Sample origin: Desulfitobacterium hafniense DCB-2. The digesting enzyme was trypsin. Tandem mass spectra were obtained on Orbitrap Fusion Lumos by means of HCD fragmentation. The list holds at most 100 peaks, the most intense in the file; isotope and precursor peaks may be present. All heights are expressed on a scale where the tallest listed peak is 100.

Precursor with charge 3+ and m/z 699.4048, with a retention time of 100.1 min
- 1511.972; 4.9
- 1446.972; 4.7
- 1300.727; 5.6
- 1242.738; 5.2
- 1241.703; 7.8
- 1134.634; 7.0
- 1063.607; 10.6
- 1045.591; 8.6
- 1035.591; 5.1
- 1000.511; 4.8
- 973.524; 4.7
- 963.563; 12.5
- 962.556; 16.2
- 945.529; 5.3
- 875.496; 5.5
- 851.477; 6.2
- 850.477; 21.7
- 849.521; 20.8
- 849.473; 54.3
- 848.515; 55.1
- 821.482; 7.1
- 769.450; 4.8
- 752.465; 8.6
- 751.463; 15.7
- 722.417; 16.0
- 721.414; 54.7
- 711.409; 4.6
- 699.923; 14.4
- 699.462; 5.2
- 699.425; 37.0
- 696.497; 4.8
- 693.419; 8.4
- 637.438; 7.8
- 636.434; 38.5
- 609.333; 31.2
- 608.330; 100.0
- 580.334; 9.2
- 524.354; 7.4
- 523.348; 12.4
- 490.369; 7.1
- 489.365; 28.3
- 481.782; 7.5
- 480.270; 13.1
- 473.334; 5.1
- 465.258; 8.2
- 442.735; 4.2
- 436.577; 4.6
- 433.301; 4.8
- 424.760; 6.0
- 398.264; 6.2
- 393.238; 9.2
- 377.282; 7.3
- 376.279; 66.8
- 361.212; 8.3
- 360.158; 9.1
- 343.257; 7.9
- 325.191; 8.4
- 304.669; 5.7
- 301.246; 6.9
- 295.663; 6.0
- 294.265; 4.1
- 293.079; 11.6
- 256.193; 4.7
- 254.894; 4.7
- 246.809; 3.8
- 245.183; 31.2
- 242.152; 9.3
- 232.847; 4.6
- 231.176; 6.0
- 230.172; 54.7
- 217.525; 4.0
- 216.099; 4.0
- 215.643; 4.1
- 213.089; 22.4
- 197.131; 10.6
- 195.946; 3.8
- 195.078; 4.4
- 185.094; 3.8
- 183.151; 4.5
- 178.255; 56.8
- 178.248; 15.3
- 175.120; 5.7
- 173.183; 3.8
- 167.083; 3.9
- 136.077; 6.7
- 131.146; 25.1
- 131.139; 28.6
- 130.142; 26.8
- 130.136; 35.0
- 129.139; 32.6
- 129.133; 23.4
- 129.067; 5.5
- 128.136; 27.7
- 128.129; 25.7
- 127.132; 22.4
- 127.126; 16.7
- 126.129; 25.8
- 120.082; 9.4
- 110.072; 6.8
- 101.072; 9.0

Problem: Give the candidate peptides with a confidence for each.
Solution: [TMT6plex]-YSQIQLTANPDFIK[TMT6plex] (confidence 99%)

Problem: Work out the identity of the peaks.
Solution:
  101.072 imm. Q
  120.082 imm. F
  126.129 reporter ion
  127.126 reporter ion
  127.132 reporter ion
  128.129 reporter ion
  128.136 reporter ion
  129.133 reporter ion
  129.139 reporter ion
  130.136 reporter ion
  130.142 reporter ion
  131.139 reporter ion
  131.146 reporter ion
  136.077 imm. Y
  185.094 PD-CO internal
  213.089 PD internal
  216.099 SQ internal
  230.172 intact tag
  231.176 intact tag M+1
  242.152 QI internal
  245.183 y2 2+
  360.158 PDF internal
  376.279 y1
  377.282 y1 M+1
  393.238 b1
  424.760 y5 2+
  480.270 b2
  481.782 y6 2+
  489.365 y2
  490.369 y2 M+1
  580.334 a3
  608.330 b3
  609.333 b3 M+1
  636.434 y3
  637.438 y3 M+1
  693.419 a4
  721.414 b4
  722.417 b4 M+1
  751.463 y4
  752.465 y4 M+1
  821.482 a5
  848.515 y5
  849.473 b5
  849.521 y5 M+1
  850.477 b5 M+1
  851.477 b5 M+2
  945.529 b6-NH3
  962.556 b6
  963.563 b6 M+1
  1045.591 b7-H2O
  1063.607 b7

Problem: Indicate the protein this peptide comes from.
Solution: Acetolactate synthase (Dhaf_2482, B8FU96), residues 488 to 501.

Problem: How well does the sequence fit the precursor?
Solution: The calculated value is m/z 699.3979, and the resulting error is +9.8 ppm.